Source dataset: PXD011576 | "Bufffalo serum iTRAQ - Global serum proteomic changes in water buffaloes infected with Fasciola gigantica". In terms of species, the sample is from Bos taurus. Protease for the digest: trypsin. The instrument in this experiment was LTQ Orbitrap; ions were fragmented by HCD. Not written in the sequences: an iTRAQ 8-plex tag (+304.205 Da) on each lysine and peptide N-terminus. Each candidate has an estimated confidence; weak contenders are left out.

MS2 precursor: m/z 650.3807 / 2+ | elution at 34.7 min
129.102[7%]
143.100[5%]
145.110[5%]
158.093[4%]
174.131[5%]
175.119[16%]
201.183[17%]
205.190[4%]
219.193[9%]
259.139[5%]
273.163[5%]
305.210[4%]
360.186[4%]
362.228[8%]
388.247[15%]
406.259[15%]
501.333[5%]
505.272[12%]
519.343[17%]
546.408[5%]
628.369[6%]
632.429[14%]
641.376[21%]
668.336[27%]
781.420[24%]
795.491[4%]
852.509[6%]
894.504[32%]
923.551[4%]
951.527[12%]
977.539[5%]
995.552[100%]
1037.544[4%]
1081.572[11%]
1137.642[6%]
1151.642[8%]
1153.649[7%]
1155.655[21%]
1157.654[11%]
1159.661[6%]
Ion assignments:
175.119 y1
505.272 y5
668.336 y6
781.420 y7
894.504 y8
406.259 b1
519.343 b2
632.429 b3
795.491 b4
158.093 y1-NH3
501.333 b2-H2O
641.376 precursor-H2O++
305.210 cleaved tag
What it could be:
  TLIYAATSR (prob. 98%)
Modified residues: only the fixed ones
Mass error: -2.5 ppm
Cleavages seen: 5 of 8
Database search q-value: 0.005
From protein: Ig lamda chain variable region (A0A6B9SBR8)
Position in protein: 50-58
Species: Bos taurus
Measured neutral mass: 1298.747 Da
Stretches of unproven order: A5-S8